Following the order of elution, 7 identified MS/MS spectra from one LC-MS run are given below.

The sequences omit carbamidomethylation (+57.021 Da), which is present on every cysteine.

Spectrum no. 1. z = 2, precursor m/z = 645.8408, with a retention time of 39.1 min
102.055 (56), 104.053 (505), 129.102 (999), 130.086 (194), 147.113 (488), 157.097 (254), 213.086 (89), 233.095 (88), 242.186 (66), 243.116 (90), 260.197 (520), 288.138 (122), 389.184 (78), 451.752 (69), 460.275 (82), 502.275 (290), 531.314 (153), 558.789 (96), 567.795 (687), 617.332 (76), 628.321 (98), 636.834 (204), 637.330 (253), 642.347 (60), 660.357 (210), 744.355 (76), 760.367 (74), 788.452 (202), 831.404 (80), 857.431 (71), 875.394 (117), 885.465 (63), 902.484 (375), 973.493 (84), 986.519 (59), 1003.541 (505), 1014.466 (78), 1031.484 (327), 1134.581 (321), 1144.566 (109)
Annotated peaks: 102.055 E immonium, 104.053 M immonium, 129.102 a2, 130.086 y1-NH3, 147.113 y1, 157.097 b2, 233.095 internal-MT, 242.186 y2-H2O, 260.197 y2, 288.138 b3, 389.184 b4, 451.752 y8^2, 460.275 y4, 502.275 y9^2, 531.314 y5, 558.789 y10-H2O^2, 567.795 y10^2, 617.332 y11^2, 636.834 precursor-H2O^2, 637.330 precursor-NH3^2, 642.347 y6-H2O, 660.357 y6, 760.367 b7, 788.452 y7, 831.404 b8, 885.465 y8-NH3, 986.519 y9-NH3, 1003.541 y9, 1031.484 b10, 1134.581 y10, 1144.566 b11
Assignment: GVMTNKEAAELK
ID confidence: 99%
Close rivals: none in contention
Molecular formula: C54H95N15O19S
Monoisotopic mass: 1289.6649 Da
Precursor mass error: +1.6 ppm
Backbone bonds with an ion: 10 of 11
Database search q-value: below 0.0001

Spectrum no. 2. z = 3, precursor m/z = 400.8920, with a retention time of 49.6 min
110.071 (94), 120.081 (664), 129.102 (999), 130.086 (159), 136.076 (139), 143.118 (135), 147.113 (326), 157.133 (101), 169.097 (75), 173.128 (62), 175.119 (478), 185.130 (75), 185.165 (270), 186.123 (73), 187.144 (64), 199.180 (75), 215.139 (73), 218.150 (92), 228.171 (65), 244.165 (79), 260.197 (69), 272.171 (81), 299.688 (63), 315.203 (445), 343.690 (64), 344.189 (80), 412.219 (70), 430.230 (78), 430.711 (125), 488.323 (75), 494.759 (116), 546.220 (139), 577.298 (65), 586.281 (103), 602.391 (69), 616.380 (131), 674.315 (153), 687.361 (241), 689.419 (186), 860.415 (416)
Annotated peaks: 120.081 F immonium, 129.102 y1-H2O, 130.086 y1-NH3, 147.113 y1, 169.097 internal-PA, 185.165 a2, 218.150 y2, 228.171 internal-VK, 315.203 y3, 412.219 y4-H2O, 430.230 y4, 430.711 y8^2, 494.759 y9^2, 546.220 internal-PADFD, 577.298 y5, 674.315 y6-H2O, 860.415 y8
Assignment: LVKPADFDPAK
ID confidence: 99%
Close rivals: none in contention
Molecular formula: C56H89N13O16
Monoisotopic mass: 1199.6550 Da
Precursor mass error: -0.7 ppm
Backbone bonds with an ion: 7 of 10
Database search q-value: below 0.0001

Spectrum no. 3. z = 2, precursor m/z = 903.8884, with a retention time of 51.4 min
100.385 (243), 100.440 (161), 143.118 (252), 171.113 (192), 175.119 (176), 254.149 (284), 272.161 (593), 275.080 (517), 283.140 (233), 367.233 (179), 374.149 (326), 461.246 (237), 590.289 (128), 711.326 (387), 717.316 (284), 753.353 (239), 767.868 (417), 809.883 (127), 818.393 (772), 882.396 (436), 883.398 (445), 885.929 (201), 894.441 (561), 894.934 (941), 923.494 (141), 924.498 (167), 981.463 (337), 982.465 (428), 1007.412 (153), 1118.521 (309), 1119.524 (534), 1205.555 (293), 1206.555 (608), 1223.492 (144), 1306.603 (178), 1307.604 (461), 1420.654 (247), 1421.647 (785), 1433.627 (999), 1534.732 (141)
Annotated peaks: 175.119 y1, 275.080 b2, 374.149 b3, 717.316 y13^2, 1007.412 y9, 1223.492 y11, 1433.627 y13
Assignment: NCVPLTDGVNCGNCAR
ID confidence: 90%
Close rivals: none in contention
Molecular formula: C69H115N25O26S3
Monoisotopic mass: 1805.7607 Da
Precursor mass error: +0.8 ppm
Backbone bonds with an ion: 5 of 15
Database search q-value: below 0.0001
Probable co-eluting peptide: GITINTSHVEYETANR [z=2] - 171.113 b2, 272.161 b3, 461.246 y4, 590.289 y5, 753.353 y6, 882.396 y7, 923.494 b9, 981.463 y8, 1118.521 y9, 1205.555 y10, 1306.603 y11

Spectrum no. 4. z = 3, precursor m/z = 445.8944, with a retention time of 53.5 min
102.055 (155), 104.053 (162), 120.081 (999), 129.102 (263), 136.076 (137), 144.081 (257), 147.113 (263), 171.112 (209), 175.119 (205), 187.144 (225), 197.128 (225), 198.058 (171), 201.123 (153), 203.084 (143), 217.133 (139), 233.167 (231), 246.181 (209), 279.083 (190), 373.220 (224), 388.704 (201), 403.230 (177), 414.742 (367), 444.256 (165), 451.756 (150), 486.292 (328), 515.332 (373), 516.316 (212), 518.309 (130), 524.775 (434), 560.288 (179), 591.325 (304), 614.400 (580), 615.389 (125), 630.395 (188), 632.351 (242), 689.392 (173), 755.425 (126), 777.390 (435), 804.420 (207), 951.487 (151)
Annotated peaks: 120.081 F immonium, 175.119 y1, 451.756 y8^2, 515.332 y4
Assignment: DGGGFGDSKINIR
ID confidence: 90%
Close rivals: none in contention
Molecular formula: C56H90N18O20
Monoisotopic mass: 1334.6579 Da
Precursor mass error: +2.6 ppm
Backbone bonds with an ion: 3 of 12
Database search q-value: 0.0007

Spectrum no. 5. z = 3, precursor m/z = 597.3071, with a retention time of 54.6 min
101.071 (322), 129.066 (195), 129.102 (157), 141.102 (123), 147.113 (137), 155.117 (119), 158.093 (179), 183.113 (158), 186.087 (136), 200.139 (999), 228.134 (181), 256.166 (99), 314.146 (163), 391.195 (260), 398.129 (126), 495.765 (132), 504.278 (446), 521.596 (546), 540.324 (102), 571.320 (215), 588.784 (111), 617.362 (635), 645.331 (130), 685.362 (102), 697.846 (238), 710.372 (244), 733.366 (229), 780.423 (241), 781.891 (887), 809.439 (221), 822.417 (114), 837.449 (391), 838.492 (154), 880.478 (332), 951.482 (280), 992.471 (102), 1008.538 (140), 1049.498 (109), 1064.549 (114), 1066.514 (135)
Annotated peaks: 101.071 Q immonium, 129.102 y1-H2O, 147.113 y1, 200.139 a2, 228.134 b2, 521.596 y15^3, 571.320 y6, 685.362 y7, 697.846 y13^2, 733.366 y14^2, 781.891 y15^2, 822.417 y8, 1064.549 y10
Assignment: NLPAGCILEHNPAAGQK
ID confidence: 99%
Close rivals: none in contention
Molecular formula: C76H124N24O24S
Monoisotopic mass: 1788.8941 Da
Precursor mass error: +3.0 ppm
Backbone bonds with an ion: 8 of 16
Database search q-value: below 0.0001
Probable co-eluting peptide: GADNGYLLTDR [z=2] - 129.066 b2, 391.195 y3, 504.278 y4, 617.362 y5, 780.423 y6, 837.449 y7, 1066.514 y9

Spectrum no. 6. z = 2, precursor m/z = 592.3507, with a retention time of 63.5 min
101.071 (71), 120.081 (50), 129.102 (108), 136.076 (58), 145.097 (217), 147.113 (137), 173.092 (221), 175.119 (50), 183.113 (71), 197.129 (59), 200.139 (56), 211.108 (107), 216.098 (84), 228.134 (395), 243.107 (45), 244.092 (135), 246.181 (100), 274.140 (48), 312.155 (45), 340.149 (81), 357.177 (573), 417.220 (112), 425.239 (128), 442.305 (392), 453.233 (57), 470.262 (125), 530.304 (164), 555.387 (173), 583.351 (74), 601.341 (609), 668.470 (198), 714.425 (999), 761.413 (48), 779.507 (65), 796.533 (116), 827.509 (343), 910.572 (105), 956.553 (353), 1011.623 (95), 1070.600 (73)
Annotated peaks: 101.071 Q immonium, 129.102 y1-H2O, 145.097 a2, 147.113 y1, 173.092 b2, 246.181 y2, 274.140 b3, 442.305 y4, 555.387 y5, 583.351 precursor-H2O^2, 668.470 y6, 779.507 y7-NH3, 796.533 y7, 910.572 y8, 1011.623 y9
Assignment: TATNQLLPVVK
ID confidence: 90%
Close rivals: none in contention
Molecular formula: C53H94N14O16
Monoisotopic mass: 1182.6972 Da
Precursor mass error: -8.8 ppm
Backbone bonds with an ion: 8 of 10
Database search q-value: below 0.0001
Probable co-eluting peptide: LNEIIALQNR [z=2] - 175.119 y1, 228.134 b2, 357.177 b3, 417.220 y3, 470.262 b4, 530.304 y4, 601.341 y5, 714.425 y6, 827.509 y7, 956.553 y8, 1070.600 y9

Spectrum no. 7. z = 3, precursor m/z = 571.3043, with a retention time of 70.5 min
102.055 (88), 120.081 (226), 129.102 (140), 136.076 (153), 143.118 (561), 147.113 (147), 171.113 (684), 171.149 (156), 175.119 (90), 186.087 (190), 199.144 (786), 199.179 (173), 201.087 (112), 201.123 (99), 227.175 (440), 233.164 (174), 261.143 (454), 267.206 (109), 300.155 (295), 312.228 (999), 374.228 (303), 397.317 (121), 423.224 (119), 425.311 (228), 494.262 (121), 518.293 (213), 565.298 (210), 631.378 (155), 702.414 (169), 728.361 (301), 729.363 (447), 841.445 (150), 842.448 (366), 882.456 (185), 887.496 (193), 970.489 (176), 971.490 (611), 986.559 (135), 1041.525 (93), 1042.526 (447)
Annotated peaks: 102.055 E immonium, 175.119 y1, 186.087 b2, 518.293 y4, 565.298 precursor-H2O^3, 631.378 y5, 702.414 y6, 887.496 y8, 986.559 y9
Assignment: ANPENTVVGQAITLER
ID confidence: 90%
Close rivals: none in contention
Molecular formula: C72H122N22O26
Monoisotopic mass: 1710.8901 Da
Precursor mass error: +0.6 ppm
Backbone bonds with an ion: 7 of 15
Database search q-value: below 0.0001
Probable co-eluting peptide: VAELYAAFEK [z=2] - 147.113 y1, 171.113 b2, 300.155 b3, 423.224 y3, 494.262 y4, 728.361 y6, 841.445 y7, 970.489 y8, 1041.525 y9

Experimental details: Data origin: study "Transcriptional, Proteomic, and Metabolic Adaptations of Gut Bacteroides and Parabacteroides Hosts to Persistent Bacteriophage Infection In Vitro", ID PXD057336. Protease: trypsin. MS2 spectra: HCD, acquired on Orbitrap Exploris 480.